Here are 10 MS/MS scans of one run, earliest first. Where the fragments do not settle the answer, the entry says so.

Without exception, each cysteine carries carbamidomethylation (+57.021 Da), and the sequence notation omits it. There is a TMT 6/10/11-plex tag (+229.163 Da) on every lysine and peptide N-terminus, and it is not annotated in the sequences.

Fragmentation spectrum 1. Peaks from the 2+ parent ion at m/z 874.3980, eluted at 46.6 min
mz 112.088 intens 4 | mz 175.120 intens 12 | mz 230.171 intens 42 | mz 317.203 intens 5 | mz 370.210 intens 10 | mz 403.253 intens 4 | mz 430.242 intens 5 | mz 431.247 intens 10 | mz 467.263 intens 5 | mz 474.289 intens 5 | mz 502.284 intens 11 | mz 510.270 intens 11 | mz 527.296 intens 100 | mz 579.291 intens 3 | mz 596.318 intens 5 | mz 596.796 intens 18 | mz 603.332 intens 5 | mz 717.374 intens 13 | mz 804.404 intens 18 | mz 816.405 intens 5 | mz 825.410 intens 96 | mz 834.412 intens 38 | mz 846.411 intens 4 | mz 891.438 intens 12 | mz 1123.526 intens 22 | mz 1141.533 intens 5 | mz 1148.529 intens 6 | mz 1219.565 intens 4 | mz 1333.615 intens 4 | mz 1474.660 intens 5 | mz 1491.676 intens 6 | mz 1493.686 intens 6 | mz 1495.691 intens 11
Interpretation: SNATNSSYS[Phospho]PPTGR [99%]
Identified fragments: [(175.120, "y1"), (430.242, "y4"), (527.296, "y5"), (317.203, "b1"), (431.247, "b2"), (502.284, "b3"), (603.332, "b4"), (717.374, "b5"), (804.404, "b6"), (891.438, "b7"), (510.270, "y5-NH3"), (596.318, "y6-H3PO4"), (846.411, "y8-H3PO4"), (1148.529, "y11-H3PO4"), (1219.565, "y12-H3PO4"), (1333.615, "y13-H3PO4"), (1123.526, "b9-H3PO4"), (403.253, "a2"), (474.289, "a3"), (825.410, "precursor-H3PO4++"), (112.088, "imm R-NH3"), (230.171, "whole tag")]

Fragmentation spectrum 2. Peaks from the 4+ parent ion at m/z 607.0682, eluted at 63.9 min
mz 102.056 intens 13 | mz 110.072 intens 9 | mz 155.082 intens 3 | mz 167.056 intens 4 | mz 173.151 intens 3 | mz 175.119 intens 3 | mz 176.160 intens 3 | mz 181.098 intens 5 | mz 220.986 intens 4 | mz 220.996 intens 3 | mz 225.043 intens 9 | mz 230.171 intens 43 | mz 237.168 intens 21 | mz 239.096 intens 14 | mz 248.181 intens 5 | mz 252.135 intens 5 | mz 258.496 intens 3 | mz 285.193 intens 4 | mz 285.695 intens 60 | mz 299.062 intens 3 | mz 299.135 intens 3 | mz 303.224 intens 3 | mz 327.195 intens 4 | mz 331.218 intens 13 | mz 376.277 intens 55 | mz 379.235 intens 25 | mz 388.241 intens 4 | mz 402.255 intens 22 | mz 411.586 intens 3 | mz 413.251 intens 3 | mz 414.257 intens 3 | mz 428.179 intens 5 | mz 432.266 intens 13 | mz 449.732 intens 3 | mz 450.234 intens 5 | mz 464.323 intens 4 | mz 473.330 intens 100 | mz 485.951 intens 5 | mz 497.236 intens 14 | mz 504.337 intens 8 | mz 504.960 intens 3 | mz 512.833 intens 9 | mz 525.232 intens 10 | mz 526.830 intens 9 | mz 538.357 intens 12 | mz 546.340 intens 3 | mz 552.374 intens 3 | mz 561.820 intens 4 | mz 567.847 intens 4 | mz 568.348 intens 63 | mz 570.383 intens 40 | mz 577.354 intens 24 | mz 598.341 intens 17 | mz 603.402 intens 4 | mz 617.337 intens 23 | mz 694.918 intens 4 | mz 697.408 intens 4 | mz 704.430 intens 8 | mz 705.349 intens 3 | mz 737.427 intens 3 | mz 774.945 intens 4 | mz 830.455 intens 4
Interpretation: TTPS[Phospho]PKT[Phospho]PPGSGEPPK [70%] / TTPS[Phospho]PKTPPGS[Phospho]GEPPK [25%]
These differ only in where the modification sits.
Identified fragments (first sequence): [(376.277, "y1"), (473.330, "y2"), (237.168, "y2++"), (570.383, "y3"), (285.695, "y3++"), (331.218, "b1"), (432.266, "b2"), (552.374, "y3-H2O"), (414.257, "b2-H2O"), (598.341, "b4-H3PO4"), (526.830, "b6-H3PO4++"), (617.337, "b7-H3PO4++"), (303.224, "a1"), (155.082, "int(PG)"), (252.135, "int(PPG)"), (299.135, "int(PGSG)"), (428.179, "int(PGSGE)"), (525.232, "int(PPGSGE)"), (102.056, "imm E"), (230.171, "whole tag")]

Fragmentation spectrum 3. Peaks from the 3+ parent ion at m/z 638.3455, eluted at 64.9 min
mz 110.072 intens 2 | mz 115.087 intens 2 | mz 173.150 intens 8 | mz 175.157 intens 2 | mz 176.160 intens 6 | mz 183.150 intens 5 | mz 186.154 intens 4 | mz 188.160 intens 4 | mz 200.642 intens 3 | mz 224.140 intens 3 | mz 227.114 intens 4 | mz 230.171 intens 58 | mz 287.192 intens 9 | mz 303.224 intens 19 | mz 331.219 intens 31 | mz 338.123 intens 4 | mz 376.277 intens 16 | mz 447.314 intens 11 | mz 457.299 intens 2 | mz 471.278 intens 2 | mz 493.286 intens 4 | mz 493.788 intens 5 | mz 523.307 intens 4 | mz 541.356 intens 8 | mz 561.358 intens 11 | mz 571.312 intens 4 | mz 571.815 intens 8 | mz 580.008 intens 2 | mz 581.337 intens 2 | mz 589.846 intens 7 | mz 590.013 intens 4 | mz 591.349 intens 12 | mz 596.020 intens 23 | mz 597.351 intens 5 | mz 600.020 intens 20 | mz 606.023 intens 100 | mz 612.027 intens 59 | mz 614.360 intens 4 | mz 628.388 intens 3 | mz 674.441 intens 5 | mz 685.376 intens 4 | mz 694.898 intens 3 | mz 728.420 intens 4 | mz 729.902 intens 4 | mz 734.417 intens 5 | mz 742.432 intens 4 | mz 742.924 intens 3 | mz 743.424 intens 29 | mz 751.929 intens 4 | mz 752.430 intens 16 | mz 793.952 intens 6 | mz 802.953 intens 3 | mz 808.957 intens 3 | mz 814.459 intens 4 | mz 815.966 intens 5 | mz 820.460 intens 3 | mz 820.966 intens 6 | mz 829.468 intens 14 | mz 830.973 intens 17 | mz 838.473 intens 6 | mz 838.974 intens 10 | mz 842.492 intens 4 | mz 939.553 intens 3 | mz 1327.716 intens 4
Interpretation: TPLSNSRSS[Phospho]LNAK [55%] / TPLSNSRS[Phospho]SLNAK [40%]
These differ only in where the modification sits.
Identified fragments (first sequence): [(376.277, "y1"), (447.314, "y2"), (561.358, "y3"), (674.441, "y4"), (331.219, "b1"), (541.356, "b3"), (628.388, "b4"), (742.432, "b5"), (829.468, "b6"), (493.286, "b7++"), (742.924, "y12-H3PO4++"), (571.312, "b9-H3PO4++"), (303.224, "a1"), (230.171, "whole tag")]

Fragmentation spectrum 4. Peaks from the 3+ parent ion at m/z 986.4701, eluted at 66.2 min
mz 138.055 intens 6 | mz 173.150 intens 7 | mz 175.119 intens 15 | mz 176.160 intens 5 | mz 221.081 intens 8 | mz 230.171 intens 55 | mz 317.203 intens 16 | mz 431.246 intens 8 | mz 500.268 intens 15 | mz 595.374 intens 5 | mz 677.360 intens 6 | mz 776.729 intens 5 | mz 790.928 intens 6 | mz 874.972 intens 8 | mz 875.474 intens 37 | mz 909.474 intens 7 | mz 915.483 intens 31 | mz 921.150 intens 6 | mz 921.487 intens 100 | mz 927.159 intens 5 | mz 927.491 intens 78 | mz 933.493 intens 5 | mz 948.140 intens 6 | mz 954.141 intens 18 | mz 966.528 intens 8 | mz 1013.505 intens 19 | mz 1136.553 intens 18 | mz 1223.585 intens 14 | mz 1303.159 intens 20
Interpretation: SNS[Phospho]TETLS[Phospho]PAKSPSSSTGSIASSR [65%] / SNS[Phospho]TET[Phospho]LSPAKSPSSSTGSIASSR [5%] / SNST[Phospho]ETLS[Phospho]PAKSPSSSTGSIASSR [5%] / SNS[Phospho]T[Phospho]ETLSPAKSPSSSTGSIASSR [5%]
These differ only in where the modification sits.
Identified fragments (first sequence): [(175.119, "y1"), (677.360, "y7"), (1136.553, "y12"), (1223.585, "y13"), (790.928, "y14++"), (874.972, "y16++"), (317.203, "b1"), (431.246, "b2"), (500.268, "b3-H3PO4"), (230.171, "whole tag")]

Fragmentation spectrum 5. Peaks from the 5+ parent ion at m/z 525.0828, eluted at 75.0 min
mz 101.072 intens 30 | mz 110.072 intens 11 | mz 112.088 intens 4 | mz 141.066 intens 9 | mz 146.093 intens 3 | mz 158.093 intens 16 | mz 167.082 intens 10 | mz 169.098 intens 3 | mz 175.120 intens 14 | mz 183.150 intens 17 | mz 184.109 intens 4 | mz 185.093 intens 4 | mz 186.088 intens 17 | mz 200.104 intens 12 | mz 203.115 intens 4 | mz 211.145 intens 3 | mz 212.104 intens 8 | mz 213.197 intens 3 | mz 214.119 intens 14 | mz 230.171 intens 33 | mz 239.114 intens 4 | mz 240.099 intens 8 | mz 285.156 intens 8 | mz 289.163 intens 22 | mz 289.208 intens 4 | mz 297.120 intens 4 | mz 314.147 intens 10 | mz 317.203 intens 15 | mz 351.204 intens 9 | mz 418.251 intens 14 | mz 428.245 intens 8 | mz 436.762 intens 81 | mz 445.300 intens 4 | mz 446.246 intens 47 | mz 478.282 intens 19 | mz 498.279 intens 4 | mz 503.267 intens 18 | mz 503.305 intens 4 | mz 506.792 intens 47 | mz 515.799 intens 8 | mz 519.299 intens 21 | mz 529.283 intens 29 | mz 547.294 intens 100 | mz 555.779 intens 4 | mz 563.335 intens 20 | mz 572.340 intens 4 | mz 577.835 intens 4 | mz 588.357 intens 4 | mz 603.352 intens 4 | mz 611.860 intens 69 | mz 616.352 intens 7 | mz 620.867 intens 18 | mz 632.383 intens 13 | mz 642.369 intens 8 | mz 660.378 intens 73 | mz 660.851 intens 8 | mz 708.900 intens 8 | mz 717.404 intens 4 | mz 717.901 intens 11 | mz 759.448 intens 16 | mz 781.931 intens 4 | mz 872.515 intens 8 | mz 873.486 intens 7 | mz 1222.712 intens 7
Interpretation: SETLVNAQQTPLGT[Phospho]PKENR [99%]
Identified fragments: [(175.120, "y1"), (289.163, "y2"), (872.515, "y5"), (436.762, "y5++"), (555.779, "y7++"), (660.851, "y9++"), (317.203, "b1"), (446.246, "b2"), (547.294, "b3"), (660.378, "b4"), (759.448, "b5"), (873.486, "b6"), (158.093, "y1-NH3"), (428.245, "y5-NH3++"), (478.282, "y6-H3PO4++"), (506.792, "y7-H3PO4++"), (563.335, "y8-H3PO4++"), (1222.712, "y9-H3PO4"), (611.860, "y9-H3PO4++"), (529.283, "b3-H2O"), (642.369, "b4-H2O"), (289.208, "a1"), (418.251, "a2"), (519.299, "a3"), (632.383, "a4"), (183.150, "int(PL-CO)"), (186.088, "int(NA)"), (200.104, "int(AQ)"), (211.145, "int(PL)"), (214.119, "int(VN)"), (285.156, "int(VNA)"), (314.147, "int(NAQ)"), (101.072, "imm Q"), (112.088, "imm R-NH3"), (230.171, "whole tag")]

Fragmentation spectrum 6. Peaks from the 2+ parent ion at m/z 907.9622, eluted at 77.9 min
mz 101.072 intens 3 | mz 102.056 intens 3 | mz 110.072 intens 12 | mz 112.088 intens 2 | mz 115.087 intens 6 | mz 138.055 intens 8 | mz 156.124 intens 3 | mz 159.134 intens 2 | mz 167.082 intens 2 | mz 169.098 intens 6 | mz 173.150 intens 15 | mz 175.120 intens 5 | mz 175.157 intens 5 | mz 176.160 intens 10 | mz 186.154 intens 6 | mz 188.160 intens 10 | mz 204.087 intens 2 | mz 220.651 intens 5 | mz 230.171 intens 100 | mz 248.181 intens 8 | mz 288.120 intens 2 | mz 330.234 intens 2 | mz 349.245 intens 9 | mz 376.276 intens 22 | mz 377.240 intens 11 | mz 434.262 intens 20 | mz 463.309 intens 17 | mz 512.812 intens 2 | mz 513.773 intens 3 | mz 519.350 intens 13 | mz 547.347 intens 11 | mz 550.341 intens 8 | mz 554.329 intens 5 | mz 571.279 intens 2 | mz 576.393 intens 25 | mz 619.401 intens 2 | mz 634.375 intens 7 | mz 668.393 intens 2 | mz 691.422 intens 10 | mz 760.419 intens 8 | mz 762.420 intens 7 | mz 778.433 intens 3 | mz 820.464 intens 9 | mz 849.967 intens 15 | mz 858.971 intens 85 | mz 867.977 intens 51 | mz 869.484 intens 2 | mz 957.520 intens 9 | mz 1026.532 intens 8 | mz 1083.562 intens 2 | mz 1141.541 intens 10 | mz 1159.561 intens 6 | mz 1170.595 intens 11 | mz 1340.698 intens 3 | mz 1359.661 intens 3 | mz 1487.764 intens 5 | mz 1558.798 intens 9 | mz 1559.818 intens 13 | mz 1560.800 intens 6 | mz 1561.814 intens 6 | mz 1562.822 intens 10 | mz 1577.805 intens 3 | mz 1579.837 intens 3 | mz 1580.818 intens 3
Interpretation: FGISGS[Phospho]HEDLSK [95%]
Identified fragments: [(376.276, "y1"), (463.309, "y2"), (576.393, "y3"), (691.422, "y4"), (820.464, "y5"), (957.520, "y6"), (377.240, "b1"), (434.262, "b2"), (547.347, "b3"), (634.375, "b4"), (1083.562, "y8-H3PO4"), (1170.595, "y9-H3PO4"), (1340.698, "y11-H3PO4"), (760.419, "b6-H3PO4"), (1026.532, "b8-H3PO4"), (1141.541, "b9-H3PO4"), (571.279, "b9-H3PO4++"), (349.245, "a1"), (519.350, "a3"), (858.971, "precursor-H3PO4++"), (102.056, "imm E"), (110.072, "imm H"), (230.171, "whole tag")]

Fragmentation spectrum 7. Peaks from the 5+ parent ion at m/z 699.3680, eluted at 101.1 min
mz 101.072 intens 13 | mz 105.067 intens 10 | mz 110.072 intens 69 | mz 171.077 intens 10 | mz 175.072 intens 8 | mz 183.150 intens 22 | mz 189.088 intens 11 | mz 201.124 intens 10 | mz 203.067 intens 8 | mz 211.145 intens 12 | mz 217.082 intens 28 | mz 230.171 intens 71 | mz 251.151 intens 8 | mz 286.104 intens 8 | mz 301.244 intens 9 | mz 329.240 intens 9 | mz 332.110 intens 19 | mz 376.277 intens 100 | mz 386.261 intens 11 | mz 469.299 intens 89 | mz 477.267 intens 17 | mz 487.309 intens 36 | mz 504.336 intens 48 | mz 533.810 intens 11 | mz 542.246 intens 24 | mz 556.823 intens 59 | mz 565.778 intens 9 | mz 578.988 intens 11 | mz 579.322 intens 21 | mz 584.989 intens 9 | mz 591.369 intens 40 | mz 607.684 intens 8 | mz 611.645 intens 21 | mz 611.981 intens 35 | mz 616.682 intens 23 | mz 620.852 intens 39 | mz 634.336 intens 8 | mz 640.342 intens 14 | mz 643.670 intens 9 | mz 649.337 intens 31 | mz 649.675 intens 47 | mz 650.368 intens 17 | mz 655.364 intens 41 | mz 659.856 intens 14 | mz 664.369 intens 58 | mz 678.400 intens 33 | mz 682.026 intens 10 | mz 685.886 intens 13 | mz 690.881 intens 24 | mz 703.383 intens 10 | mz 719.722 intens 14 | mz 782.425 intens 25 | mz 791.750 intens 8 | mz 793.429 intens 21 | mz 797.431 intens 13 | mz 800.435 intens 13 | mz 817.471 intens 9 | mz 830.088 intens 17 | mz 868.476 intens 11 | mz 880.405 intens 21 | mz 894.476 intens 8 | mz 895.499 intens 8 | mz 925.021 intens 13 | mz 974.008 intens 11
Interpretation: VGT[Phospho]PTDIHSEKELPITNDITDSSQK [80%] / VGTPT[Phospho]DIHSEKELPITNDITDSSQK [20%]
These differ only in where the modification sits.
Identified fragments (first sequence): [(376.277, "y1"), (504.336, "y2"), (591.369, "y3"), (678.400, "y4"), (793.429, "y5"), (894.476, "y6"), (329.240, "b1"), (386.261, "b2"), (880.405, "b6"), (565.778, "b8++"), (611.645, "b12+++"), (649.337, "b13+++"), (487.309, "y2-NH3"), (469.299, "b3-H3PO4"), (782.425, "b6-H3PO4"), (301.244, "a1"), (175.072, "int(SS)"), (183.150, "int(LP-CO)"), (189.088, "int(TD-CO)"), (203.067, "int(DS)"), (211.145, "int(LP)"), (217.082, "int(TD)"), (251.151, "int(IH)"), (703.383, "int(SEKE)"), (101.072, "imm Q"), (110.072, "imm H"), (230.171, "whole tag"), (611.981, "b12+++ isotope"), (649.675, "b13+++ isotope")]

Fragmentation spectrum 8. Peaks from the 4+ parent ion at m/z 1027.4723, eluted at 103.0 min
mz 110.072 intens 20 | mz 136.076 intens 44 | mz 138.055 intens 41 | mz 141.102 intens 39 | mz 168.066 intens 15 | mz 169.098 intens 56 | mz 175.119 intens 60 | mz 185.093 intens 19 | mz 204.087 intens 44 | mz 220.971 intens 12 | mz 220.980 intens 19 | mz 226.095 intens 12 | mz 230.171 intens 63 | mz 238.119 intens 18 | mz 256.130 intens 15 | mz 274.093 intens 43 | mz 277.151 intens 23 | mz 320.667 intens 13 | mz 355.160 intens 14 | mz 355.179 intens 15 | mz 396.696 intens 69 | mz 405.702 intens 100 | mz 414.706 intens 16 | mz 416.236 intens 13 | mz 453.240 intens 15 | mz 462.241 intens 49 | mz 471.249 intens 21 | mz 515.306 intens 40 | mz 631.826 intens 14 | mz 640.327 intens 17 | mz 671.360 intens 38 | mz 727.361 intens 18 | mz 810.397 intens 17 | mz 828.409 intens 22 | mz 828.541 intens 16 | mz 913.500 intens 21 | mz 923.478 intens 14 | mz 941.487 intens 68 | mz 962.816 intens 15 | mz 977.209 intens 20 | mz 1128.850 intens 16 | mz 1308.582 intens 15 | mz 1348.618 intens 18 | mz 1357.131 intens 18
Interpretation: GEHSSTLPASTPSYTSGTSPTSLSSLEEDSDSS[Phospho]PSRR [70%] / GEHSSTLPASTPSYTSGTSPTSLSSLEEDSDS[Phospho]SPSRR [10%]
These differ only in where the modification sits.
Identified fragments (first sequence): [(175.119, "y1"), (515.306, "y4"), (416.236, "b2"), (277.151, "b3++"), (640.327, "b4"), (320.667, "b4++"), (727.361, "b5"), (828.409, "b6"), (414.706, "b6++"), (941.487, "b7"), (471.249, "b7++"), (671.360, "y6-H3PO4"), (355.179, "b5-H2O++"), (810.397, "b6-H2O"), (405.702, "b6-H2O++"), (923.478, "b7-H2O"), (462.241, "b7-H2O++"), (913.500, "a7"), (141.102, "int(PA-CO)"), (169.098, "int(PA)"), (185.093, "int(PS)"), (238.119, "int(PAS-H2O)"), (256.130, "int(PAS)"), (110.072, "imm H"), (136.076, "imm Y"), (230.171, "whole tag")]

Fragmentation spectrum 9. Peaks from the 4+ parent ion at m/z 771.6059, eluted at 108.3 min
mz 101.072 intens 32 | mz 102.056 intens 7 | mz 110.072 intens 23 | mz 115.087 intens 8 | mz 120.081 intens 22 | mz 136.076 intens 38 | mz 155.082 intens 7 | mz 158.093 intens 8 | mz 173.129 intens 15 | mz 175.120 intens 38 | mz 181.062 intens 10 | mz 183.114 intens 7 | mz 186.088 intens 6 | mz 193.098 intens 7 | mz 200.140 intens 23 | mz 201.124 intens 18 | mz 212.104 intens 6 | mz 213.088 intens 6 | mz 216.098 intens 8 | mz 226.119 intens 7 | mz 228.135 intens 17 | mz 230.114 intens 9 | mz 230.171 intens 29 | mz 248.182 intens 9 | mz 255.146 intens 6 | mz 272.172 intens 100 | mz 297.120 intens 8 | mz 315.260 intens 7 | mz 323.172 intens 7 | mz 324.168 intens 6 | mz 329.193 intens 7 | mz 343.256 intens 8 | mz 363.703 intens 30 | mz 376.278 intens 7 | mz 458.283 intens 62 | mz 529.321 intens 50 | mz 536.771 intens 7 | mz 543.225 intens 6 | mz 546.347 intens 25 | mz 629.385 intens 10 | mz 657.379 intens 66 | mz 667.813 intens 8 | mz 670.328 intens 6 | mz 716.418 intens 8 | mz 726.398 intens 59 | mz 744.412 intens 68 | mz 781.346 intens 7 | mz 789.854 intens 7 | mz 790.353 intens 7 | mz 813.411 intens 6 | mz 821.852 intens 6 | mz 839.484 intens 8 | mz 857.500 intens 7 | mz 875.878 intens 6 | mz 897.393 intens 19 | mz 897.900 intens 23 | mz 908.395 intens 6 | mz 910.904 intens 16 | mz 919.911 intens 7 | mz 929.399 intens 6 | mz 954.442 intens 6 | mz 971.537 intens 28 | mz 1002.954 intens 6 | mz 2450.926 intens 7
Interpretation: LDAQSLNLSQEDFDRYM[Oxidation]SGQTS[Phospho]PR [55%] / LDAQSLNLS[Phospho]QEDFDRYM[Oxidation]SGQTSPR [10%] / LDAQSLNLSQEDFDRYM[Oxidation]S[Phospho]GQTSPR [10%] / LDAQSLNLSQEDFDRY[Phospho]M[Oxidation]SGQTSPR [5%]
These differ only in where the modification sits.
Identified fragments (first sequence): [(175.120, "y1"), (272.172, "y2"), (343.256, "b1"), (458.283, "b2"), (529.321, "b3"), (657.379, "b4"), (744.412, "b5"), (857.500, "b6"), (971.537, "b7"), (158.093, "y1-NH3"), (255.146, "y2-NH3"), (726.398, "b5-H2O"), (839.484, "b6-H2O"), (315.260, "a1"), (629.385, "a4"), (716.418, "a5"), (173.129, "int(SL-CO)"), (183.114, "int(SL-H2O)"), (186.088, "int(GQ)"), (200.140, "int(LN-CO)"), (201.124, "int(SL)"), (212.104, "int(QT-H2O)"), (216.098, "int(QS)"), (228.135, "int(LN)"), (230.114, "int(QT)"), (101.072, "imm Q"), (102.056, "imm E"), (120.081, "imm F"), (136.076, "imm Y"), (230.171, "whole tag")]

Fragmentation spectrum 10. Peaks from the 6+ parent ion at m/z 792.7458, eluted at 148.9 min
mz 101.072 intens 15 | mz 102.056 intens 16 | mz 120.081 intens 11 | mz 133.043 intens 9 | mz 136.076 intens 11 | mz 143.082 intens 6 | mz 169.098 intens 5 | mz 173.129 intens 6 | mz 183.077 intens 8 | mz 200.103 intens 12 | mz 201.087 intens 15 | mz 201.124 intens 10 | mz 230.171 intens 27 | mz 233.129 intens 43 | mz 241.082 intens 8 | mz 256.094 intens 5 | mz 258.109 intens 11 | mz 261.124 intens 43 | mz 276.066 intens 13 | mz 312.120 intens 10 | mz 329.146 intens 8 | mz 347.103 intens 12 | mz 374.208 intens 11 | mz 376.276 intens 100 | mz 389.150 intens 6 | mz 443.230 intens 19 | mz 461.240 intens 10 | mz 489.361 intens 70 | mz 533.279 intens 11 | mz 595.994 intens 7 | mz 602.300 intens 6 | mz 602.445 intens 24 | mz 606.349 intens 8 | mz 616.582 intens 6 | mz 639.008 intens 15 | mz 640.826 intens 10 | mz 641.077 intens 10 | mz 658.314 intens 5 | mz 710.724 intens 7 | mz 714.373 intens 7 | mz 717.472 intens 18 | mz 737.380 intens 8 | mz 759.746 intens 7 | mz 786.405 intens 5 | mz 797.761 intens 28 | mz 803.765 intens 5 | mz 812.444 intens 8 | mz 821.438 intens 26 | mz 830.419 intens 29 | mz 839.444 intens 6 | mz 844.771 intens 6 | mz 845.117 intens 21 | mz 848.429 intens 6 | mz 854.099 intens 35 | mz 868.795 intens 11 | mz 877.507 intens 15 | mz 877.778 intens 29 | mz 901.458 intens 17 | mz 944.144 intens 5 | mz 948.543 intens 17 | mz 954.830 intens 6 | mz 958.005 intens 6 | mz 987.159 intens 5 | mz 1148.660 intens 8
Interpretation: TSDS[Phospho]KEEIKEPESFNAAAQEAEAPYISIACDLIK [85%] / TS[Phospho]DSKEEIKEPESFNAAAQEAEAPYISIACDLIK [5%] / T[Phospho]SDSKEEIKEPESFNAAAQEAEAPYISIACDLIK [5%]
These differ only in where the modification sits.
Identified fragments (first sequence): [(376.276, "y1"), (489.361, "y2"), (602.445, "y3"), (717.472, "y4"), (877.507, "y5"), (948.543, "y6"), (1148.660, "y8"), (533.279, "b3"), (658.314, "b7++"), (595.994, "b9+++"), (958.005, "b10++"), (639.008, "b10+++"), (714.373, "b12+++"), (830.419, "b15+++"), (854.099, "b16+++"), (877.778, "b17+++"), (901.458, "b18+++"), (944.144, "b19+++"), (987.159, "b20+++"), (602.300, "b4-H3PO4"), (143.082, "int(AA)"), (169.098, "int(AP)"), (173.129, "int(IS-CO)"), (183.077, "int(EA-H2O)"), (200.103, "int(AQ)"), (201.087, "int(EA)"), (201.124, "int(IS)"), (233.129, "int(PY-CO)"), (258.109, "int(QE)"), (261.124, "int(PY)"), (276.066, "int(CD)"), (329.146, "int(AQE)"), (347.103, "int(ACD)"), (374.208, "int(PYI)"), (389.150, "int(CDL)"), (461.240, "int(PYIS)"), (101.072, "imm Q"), (102.056, "imm E"), (120.081, "imm F"), (133.043, "imm C(cam)"), (136.076, "imm Y"), (230.171, "whole tag")]

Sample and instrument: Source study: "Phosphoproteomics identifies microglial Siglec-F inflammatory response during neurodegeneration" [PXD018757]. The sample originates from Mus musculus. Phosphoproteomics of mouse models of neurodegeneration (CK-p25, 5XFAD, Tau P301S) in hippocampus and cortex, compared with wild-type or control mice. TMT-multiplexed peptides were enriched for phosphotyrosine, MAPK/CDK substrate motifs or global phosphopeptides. Conditions of this sample: method: TMT labelled, phosphopeptide enrichment, LC-MS/MS. Protease: trypsin. How were the ions fragmented? By HCD.